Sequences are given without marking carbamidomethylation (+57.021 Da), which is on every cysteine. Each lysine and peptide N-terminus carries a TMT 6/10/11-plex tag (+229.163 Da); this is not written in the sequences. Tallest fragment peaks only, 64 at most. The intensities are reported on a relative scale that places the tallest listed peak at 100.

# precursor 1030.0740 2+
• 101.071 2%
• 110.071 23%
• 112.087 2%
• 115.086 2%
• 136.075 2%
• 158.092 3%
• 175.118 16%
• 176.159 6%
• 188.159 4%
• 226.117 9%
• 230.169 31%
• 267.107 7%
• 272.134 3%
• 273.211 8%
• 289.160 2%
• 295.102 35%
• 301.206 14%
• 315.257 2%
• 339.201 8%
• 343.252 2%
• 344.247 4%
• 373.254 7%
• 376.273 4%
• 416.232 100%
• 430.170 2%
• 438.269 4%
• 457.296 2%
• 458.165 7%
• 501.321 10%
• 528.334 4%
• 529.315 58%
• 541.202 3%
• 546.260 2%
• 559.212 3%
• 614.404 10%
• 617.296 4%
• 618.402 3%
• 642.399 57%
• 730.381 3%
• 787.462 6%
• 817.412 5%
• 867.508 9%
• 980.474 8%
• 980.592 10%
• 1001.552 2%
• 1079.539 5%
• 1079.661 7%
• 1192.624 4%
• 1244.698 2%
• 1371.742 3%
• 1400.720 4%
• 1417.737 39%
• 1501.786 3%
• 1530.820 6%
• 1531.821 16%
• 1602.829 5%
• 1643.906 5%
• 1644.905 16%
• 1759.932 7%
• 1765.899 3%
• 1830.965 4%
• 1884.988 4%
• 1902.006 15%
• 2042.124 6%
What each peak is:
m/z 175.118: y1 +R
m/z 289.160: y2 +N
m/z 546.260: y4 +EQ
m/z 617.296: y5 +A
m/z 730.381: y6 +L
m/z 817.412: y7 +S
m/z 980.474: y8 +Y
m/z 1079.539: y9 +V
m/z 1192.624: y10 +L
m/z 1417.737: y12 +PQ
m/z 1530.820: y13 +L
m/z 1643.906: y14 +I
m/z 301.206: b1 +A
m/z 416.232: b2 +D
m/z 529.315: b3 +I
m/z 642.399: b4 +L
m/z 867.508: b6 +PQ
m/z 980.592: b7 +L
m/z 1079.661: b8 +V
m/z 158.092: y1-NH3
m/z 272.134: y2-NH3
m/z 1400.720: y12-NH3
m/z 273.211: a1
m/z 501.321: a3
m/z 614.404: a4
m/z 226.117: internal PQ
m/z 339.201: internal LPQ
m/z 438.269: internal PQLV
m/z 101.071: Imm-Q
m/z 112.087: Imm-R-NH3
m/z 136.075: Imm-Y
m/z 230.169: intact tag
Sequence: ADILPQLVYSLAEQNR [99%]
Mods: only the fixed ones
Molecular formula: C89[13C]4H152N23[15N]O28
Intensity explained: 68%
Cleavages seen: 13 of 15
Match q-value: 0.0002
Taxon: Nematostella vectensis
Neutral mass: 2058.133 Da

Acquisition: organism=Nematostella vectensis. Protein cleavage by trypsin. The data come from Q Exactive.